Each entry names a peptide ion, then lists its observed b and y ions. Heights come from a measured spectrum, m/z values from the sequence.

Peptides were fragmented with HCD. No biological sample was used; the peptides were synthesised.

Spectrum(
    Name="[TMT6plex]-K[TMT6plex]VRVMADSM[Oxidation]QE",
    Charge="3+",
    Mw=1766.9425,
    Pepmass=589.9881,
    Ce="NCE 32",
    ions=[(148.060, 40, "y1+"), (276.119, 21, "y2+"), (421.802, 3, "b3++"), (423.154, 2, "y3+"), (510.186, 1, "y4+"), (536.857, 5, "b5++"), (572.375, 5, "b6++"), (629.889, 94, "b7++"), (673.405, 81, "b8++"), (746.923, 100, "b9++"), (810.952, 14, "b10++")]
)

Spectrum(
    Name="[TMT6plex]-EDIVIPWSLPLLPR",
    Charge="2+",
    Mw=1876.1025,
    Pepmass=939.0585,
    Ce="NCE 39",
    ions=[(175.119, 6, "y1+"), (272.172, 16, "y2+"), (359.213, 15, "b1+"), (385.256, 4, "y3+"), (474.240, 100, "b2+"), (498.340, 1, "y4+"), (587.324, 53, "b3+"), (595.393, 17, "y5+"), (686.392, 81, "b4+"), (708.477, 4, "y6+"), (795.509, 5, "y7+"), (799.476, 59, "b5+"), (896.529, 1, "b6+"), (981.588, 4, "y8+"), (1078.641, 67, "y9+"), (1082.608, 2, "b7+"), (1169.640, 4, "b8+"), (1191.725, 19, "y10+"), (1282.724, 3, "b9+"), (1290.793, 15, "y11+"), (1403.877, 18, "y12+"), (1518.904, 7, "y13+"), (1702.998, 1, "b13+")]
)

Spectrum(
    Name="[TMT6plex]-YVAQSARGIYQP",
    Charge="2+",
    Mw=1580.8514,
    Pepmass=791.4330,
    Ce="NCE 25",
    ions=[(116.071, 3, "y1+"), (244.129, 2, "y2+"), (393.234, 10, "b1+"), (407.193, 2, "y3+"), (492.302, 7, "b2+"), (503.288, 3, "b7++"), (563.339, 3, "b3+"), (588.340, 2, "b9++"), (669.872, 9, "b10++"), (691.398, 2, "b4+"), (733.399, 8, "y6+"), (733.901, 100, "b11++"), (891.468, 2, "y8+"), (1019.527, 3, "y9+"), (1090.564, 6, "y10+"), (1175.673, 3, "b9+"), (1189.632, 5, "y11+"), (1338.737, 3, "b10+"), (1466.795, 2, "b11+")]
)

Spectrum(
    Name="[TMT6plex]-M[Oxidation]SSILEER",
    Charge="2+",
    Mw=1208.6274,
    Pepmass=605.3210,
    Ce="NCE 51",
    ions=[(175.119, 100, "y1+"), (304.162, 68, "y2+"), (377.206, 3, "b1+"), (433.204, 6, "y3+"), (464.238, 3, "b2+"), (546.288, 5, "y4+"), (551.270, 7, "b3+"), (659.372, 7, "y5+"), (664.354, 2, "b4+"), (746.404, 25, "y6+"), (833.436, 10, "y7+")]
)

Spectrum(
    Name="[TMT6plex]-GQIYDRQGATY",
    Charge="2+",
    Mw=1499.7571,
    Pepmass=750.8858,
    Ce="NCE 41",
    ions=[(182.081, 20, "y1+"), (283.129, 15, "y2+"), (287.192, 32, "b1+"), (415.250, 100, "b2+"), (481.766, 16, "b6++"), (528.334, 82, "b3+"), (545.796, 3, "b7++"), (574.307, 3, "b8++"), (609.825, 4, "b9++"), (691.398, 37, "b4+"), (695.347, 60, "y6+"), (806.425, 69, "b5+"), (810.374, 8, "y7+"), (962.526, 6, "b6+"), (973.437, 11, "y8+"), (1086.521, 7, "y9+"), (1214.580, 3, "y10+")]
)

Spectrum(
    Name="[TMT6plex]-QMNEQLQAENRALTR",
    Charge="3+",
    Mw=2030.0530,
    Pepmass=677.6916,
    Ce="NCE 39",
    ions=[(175.119, 100, "y1+"), (276.167, 15, "y2+"), (308.698, 5, "y5++"), (358.229, 69, "b1+"), (365.720, 58, "y6++"), (389.251, 12, "y3+"), (430.241, 2, "y7++"), (460.288, 28, "y4+"), (465.759, 7, "y8++"), (489.269, 39, "b2+"), (529.789, 5, "y9++"), (586.331, 5, "y10++"), (603.312, 48, "b3+"), (650.360, 25, "y11++"), (714.881, 8, "y12++"), (730.432, 6, "y6+"), (732.355, 53, "b4+"), (771.903, 11, "y13++"), (786.393, 10, "b11++"), (821.912, 7, "b12++"), (837.423, 25, "y14++"), (860.413, 54, "b5+"), (878.454, 9, "b13++"), (928.978, 18, "b14++"), (973.497, 14, "b6+"), (1058.570, 2, "y9+"), (1101.556, 5, "b7+"), (1172.593, 2, "b8+"), (1301.636, 3, "b9+")]
)

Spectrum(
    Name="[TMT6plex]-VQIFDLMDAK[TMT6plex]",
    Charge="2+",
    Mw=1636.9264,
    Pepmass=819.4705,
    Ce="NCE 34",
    ions=[(329.239, 45, "b1+"), (376.276, 26, "y1+"), (447.313, 100, "y2+"), (457.297, 46, "b2+"), (562.340, 15, "y3+"), (570.381, 28, "b3+"), (693.380, 15, "y4+"), (717.450, 13, "b4+"), (806.464, 42, "y5+"), (832.477, 50, "b5+"), (921.491, 14, "y6+"), (945.561, 11, "b6+"), (1068.560, 23, "y7+"), (1076.601, 6, "b7+"), (1181.644, 9, "y8+"), (1191.628, 28, "b8+"), (1262.665, 4, "b9+"), (1309.702, 11, "y9+")]
)

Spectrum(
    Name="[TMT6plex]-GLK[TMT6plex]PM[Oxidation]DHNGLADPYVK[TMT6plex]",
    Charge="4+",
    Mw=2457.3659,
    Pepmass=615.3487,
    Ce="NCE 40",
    ions=[(287.192, 3, "b1+"), (368.234, 11, "y4++"), (376.276, 88, "y1+"), (379.270, 28, "b3++"), (400.276, 5, "b2+"), (418.574, 10, "b7+++"), (427.797, 2, "b4++"), (456.588, 36, "b8+++"), (475.344, 100, "y2+"), (475.596, 59, "b9+++"), (501.315, 8, "b5++"), (513.290, 4, "b10+++"), (536.969, 1, "b11+++"), (558.828, 31, "b6++"), (575.312, 13, "b12+++"), (627.357, 13, "b7++"), (638.407, 56, "y3+"), (671.869, 2, "y10++"), (684.379, 6, "b8++"), (712.890, 9, "b9++"), (735.460, 90, "y4+"), (757.534, 7, "b3+"), (769.432, 4, "b10++"), (804.950, 2, "b11++"), (850.487, 8, "y5+"), (862.464, 7, "b12++"), (921.524, 7, "y6+"), (1034.608, 1, "y7+"), (1091.630, 1, "y8+"), (1116.649, 2, "b6+")]
)

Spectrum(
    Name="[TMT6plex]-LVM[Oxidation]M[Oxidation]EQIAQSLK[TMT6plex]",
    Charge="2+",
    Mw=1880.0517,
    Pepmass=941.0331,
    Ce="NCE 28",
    ions=[(343.254, 86, "b1+"), (376.276, 100, "y1+"), (442.323, 82, "b2+"), (489.360, 34, "y2+"), (576.392, 58, "y3+"), (589.358, 21, "b3+"), (704.450, 32, "y4+"), (736.393, 5, "b4+"), (775.488, 71, "y5+"), (888.572, 27, "y6+"), (993.495, 10, "b6+"), (1016.630, 16, "y7+"), (1106.579, 9, "b7+"), (1145.673, 12, "y8+"), (1292.708, 3, "y9+"), (1305.674, 5, "b9+"), (1439.744, 5, "y10+"), (1538.812, 3, "y11+")]
)

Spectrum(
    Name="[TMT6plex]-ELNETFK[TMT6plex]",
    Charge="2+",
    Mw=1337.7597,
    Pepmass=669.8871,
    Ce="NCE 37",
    ions=[(359.213, 100, "b1+"), (376.276, 53, "y1+"), (472.297, 38, "b2+"), (523.344, 38, "y2+"), (586.340, 35, "b3+"), (624.392, 44, "y3+"), (715.382, 45, "b4+"), (753.434, 19, "y4+"), (816.430, 30, "b5+"), (867.477, 31, "y5+"), (963.498, 15, "b6+"), (980.561, 33, "y6+")]
)

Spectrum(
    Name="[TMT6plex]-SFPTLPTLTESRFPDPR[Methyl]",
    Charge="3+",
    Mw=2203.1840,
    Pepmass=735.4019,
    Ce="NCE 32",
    ions=[(189.135, 6, "y1+"), (286.187, 100, "y2+"), (317.202, 7, "b1+"), (464.271, 13, "b2+"), (662.371, 3, "b4+"), (775.455, 8, "b5+"), (780.435, 1, "b12++"), (960.009, 81, "b15++"), (1316.730, 1, "b10+")]
)

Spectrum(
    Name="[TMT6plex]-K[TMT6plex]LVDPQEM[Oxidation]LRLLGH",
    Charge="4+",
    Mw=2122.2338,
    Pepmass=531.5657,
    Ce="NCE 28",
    ions=[(156.077, 52, "y1+"), (213.098, 10, "y2+"), (294.218, 3, "b1++"), (326.182, 2, "y3+"), (350.760, 3, "b2++"), (400.294, 4, "b3++"), (428.247, 2, "y7++"), (439.266, 2, "y4+"), (457.807, 100, "b4++"), (506.334, 2, "b5++"), (562.332, 3, "b10+++"), (570.363, 6, "b6++"), (595.367, 2, "y5+"), (600.027, 2, "b11+++"), (605.324, 23, "y10++"), (634.884, 5, "b7++"), (637.722, 9, "b12+++"), (656.729, 42, "b13+++"), (984.530, 1, "y8+")]
)

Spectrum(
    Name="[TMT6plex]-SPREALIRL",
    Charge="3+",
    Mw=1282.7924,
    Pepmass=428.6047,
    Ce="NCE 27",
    ions=[(132.102, 17, "y1+"), (285.682, 83, "b3++"), (288.203, 17, "y2+"), (317.202, 50, "b1+"), (350.203, 33, "b4++"), (401.287, 83, "y3+"), (442.264, 100, "b6++"), (484.306, 33, "y8++"), (498.806, 100, "b7++"), (514.371, 67, "y4+"), (585.408, 67, "y5+"), (714.451, 50, "y6+")]
)